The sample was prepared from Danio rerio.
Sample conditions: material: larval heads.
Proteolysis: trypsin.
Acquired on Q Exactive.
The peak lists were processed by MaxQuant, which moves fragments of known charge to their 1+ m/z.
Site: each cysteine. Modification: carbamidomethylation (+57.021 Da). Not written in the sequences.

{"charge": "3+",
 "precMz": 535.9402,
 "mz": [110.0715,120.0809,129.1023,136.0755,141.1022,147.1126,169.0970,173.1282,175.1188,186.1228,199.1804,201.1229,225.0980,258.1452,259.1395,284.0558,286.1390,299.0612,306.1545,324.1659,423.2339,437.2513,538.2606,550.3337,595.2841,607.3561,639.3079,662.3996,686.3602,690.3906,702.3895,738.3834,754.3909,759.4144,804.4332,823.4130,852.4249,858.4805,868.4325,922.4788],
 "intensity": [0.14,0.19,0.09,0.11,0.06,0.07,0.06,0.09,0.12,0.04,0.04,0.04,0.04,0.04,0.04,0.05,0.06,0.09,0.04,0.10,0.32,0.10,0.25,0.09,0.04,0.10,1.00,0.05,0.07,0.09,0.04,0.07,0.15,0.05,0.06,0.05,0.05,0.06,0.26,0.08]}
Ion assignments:
175.1188	y1
423.2339	y3
538.2606	y4
639.3079	y5
738.3834	y6
852.4249	y7
324.1659	b3
437.2513	b4
550.3337	b5
607.3561	b6
754.3909	b7
868.4325	b8
259.1395	y2-NH3
169.0970	b2-H2O
306.1545	b3-H2O
690.3906	b7-CH4SO
804.4332	b8-CH4SO
173.1282	int. VT-CO
201.1229	int. VT
225.0980	int. SH
110.0715	imm(H)
120.0809	imm(F)
Peptide candidates: {"VSHLLGM[Oxidation]NVTDFTR": "secure"}
Modified residues: oxidation on M7
Monoisotopic mass: 1604.7981 Da
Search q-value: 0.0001
Organism: Danio rerio
Precursor neutral mass: 1604.799 Da